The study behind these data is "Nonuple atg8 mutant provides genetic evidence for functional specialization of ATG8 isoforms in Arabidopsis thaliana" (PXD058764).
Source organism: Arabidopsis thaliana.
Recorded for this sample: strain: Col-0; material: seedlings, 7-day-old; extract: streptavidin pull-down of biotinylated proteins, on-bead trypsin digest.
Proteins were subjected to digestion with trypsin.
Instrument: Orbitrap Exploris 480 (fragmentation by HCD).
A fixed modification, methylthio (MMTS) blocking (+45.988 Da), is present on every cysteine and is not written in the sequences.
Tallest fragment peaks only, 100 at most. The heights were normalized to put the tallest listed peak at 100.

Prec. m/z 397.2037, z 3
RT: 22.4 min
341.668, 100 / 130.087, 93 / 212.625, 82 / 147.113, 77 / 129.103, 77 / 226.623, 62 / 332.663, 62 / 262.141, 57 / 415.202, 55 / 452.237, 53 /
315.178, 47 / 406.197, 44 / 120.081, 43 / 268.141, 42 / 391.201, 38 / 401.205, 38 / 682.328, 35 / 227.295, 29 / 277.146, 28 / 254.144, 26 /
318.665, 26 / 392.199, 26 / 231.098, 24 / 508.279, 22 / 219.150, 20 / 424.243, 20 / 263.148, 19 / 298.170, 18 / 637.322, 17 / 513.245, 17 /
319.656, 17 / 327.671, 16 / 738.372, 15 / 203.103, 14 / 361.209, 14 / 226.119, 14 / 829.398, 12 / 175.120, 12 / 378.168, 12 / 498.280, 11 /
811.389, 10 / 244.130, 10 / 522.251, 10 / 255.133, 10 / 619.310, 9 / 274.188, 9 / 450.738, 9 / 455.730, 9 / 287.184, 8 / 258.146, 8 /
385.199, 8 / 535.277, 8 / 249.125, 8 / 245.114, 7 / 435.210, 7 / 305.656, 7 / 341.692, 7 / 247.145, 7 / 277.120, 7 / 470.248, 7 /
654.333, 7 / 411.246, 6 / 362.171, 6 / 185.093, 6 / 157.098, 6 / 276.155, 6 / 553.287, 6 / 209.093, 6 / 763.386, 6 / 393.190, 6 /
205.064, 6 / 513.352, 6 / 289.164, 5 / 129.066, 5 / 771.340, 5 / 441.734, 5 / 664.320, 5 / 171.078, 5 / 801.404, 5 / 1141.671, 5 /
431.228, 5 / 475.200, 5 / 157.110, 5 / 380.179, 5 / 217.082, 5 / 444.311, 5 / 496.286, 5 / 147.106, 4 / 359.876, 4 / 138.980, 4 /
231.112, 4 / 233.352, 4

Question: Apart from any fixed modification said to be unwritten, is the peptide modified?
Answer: None.

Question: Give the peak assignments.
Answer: 147.113 y1 +K | 262.141 y2 +D | 361.209 y3 +V | 508.279 y4 +F | 637.322 y5 +E | 738.372 y6 +T | 315.178 b3 +RTG | 452.237 b4 +H | 226.623 b4^2+ | 553.287 b5 +T | 277.146 b5^2+ | 682.328 b6 +E | 341.668 b6^2+ | 829.398 b7 +F | 415.202 b7^2+ | 522.251 b9^2+ +VD | 129.103 y1-H2O | 130.087 y1-NH3 | 244.130 y2-H2O | 245.114 y2-NH3 | 619.310 y5-H2O | 435.210 b4-NH3 | 535.277 b5-H2O | 268.141 b5-H2O^2+ | 664.320 b6-H2O | 332.663 b6-H2O^2+ | 811.389 b7-H2O | 406.197 b7-H2O^2+ | 455.730 b8-H2O^2+ | 513.245 b9-H2O^2+ | 287.184 a3 | 424.243 a4 | 654.333 a6 | 801.404 a7 | 391.201 parent-H2O^3+ | 203.103 int TE-CO | 219.150 int FV-CO | 231.098 int TE | 247.145 int FV | 249.125 int EF-CO | 277.120 int EF | 362.171 int FVD | 378.168 int TEF | 120.081 immonium F

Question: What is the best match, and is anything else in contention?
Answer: RTGHTEFVDK
Assignment confidence: 99%

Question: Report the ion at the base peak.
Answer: The ion b6^2+ gives the peak at m/z 341.668; it corresponds to the first 6 residues (RTGHTE), charge 2+.

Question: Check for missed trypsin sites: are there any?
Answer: Missed cleavages: 1; C-terminal to R1.

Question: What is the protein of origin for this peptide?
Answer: ubiquitinyl hydrolase 1 (AT9943_LOCUS350, A0A7G2DRW9), residues 1071 to 1080; it is shared, with other genes numbering 2.

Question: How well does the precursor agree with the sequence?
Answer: theoretical_mz=397.2035; error=+0.4 ppm.